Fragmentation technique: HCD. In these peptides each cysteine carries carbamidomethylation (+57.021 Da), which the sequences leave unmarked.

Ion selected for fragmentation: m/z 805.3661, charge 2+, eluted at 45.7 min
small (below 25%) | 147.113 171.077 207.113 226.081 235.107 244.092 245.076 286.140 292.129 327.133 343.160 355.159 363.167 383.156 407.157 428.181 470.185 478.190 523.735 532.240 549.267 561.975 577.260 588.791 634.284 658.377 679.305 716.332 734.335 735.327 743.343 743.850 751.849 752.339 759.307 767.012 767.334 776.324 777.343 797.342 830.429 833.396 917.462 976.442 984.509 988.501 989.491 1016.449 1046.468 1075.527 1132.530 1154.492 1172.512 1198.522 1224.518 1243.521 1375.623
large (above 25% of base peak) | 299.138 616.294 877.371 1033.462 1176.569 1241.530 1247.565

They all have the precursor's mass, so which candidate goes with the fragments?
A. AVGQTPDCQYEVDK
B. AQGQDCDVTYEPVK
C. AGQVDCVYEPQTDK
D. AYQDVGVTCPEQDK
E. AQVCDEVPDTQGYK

Option D. b and y ions matched to peaks: 1 for A, 1 for B, 1 for C, 14 for D and 2 for E.

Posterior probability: 0.90
Labelled peaks: 147.11 -> y_1 | 207.11 -> a_2 | 235.11 -> b_2 | 244.09 -> internal-QD | 292.13 -> internal-YQ | 343.16 -> internal-QDV | 355.16 -> internal-PEQ | 363.17 -> b_3 | 407.16 -> internal-YQD | 470.19 -> internal-PEQD | 478.19 -> b_4 | 549.27 -> a_5 | 577.26 -> b_5 | 616.29 -> y_5 | 634.28 -> b_6 | 679.31 -> y_12-H2O++ | 716.33 -> b_7-NH3 | 776.32 -> y_6 | 877.37 -> y_7 | 976.44 -> y_8 | 1033.46 -> y_9 | 1132.53 -> y_10 | 1247.57 -> y_11 | 1375.62 -> y_12